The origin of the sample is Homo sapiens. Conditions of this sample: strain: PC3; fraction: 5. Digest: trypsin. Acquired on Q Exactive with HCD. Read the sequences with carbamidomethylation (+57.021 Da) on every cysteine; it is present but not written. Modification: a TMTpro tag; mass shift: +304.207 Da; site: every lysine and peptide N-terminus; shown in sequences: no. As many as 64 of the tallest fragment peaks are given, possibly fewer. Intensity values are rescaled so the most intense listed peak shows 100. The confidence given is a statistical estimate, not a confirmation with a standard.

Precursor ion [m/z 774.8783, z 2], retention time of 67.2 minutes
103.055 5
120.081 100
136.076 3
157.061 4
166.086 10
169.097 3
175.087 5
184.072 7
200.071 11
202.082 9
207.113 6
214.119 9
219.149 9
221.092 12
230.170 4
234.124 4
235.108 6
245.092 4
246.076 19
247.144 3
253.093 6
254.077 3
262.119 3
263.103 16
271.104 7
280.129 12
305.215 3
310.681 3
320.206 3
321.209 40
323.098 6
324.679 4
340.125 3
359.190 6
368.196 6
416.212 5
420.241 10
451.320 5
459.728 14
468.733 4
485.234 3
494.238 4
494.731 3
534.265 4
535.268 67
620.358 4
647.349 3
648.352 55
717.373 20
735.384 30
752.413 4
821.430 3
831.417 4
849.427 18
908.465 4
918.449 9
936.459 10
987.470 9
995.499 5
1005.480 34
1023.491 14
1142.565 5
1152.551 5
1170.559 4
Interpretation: DDISNSSFVNF
Assignment confidence: 0.99
Elemental formula: C62[13C]7H102N14[15N]2O24 | Bonds covered: 10 of 10 | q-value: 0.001 | Source protein: Ras-related GTP-binding protein C (RRAGC, Q9HB90) | Measured neutral mass: 1547.742 Da | Residues the ladder does not order: none
Fragment matches: 120.081: imm F | 535.268: b2 | 648.352: b3 | 1005.480: b7-H2O | 735.384: b4 | 717.373: b4-H2O | 849.427: b5 | 263.103: y2-NH3 | 1023.491: b7 | 280.129: y2 | 936.459: b6 | 420.241: b1 | 166.086: y1 | 219.149: FV-CO internal | 918.449: b6-H2O | 214.119: VN internal | 202.082: SN internal | 184.072: SN-H2O internal | 235.108: SF internal | 207.113: SF-CO internal | 1142.565: a8 | 995.499: a7 | 1152.551: b8-H2O | 620.358: a3 | 1170.559: b8 | 831.417: b5-H2O | 908.465: a6 | 247.144: FV internal | 262.119: y2-H2O | 821.430: a5 | 305.215: intact tag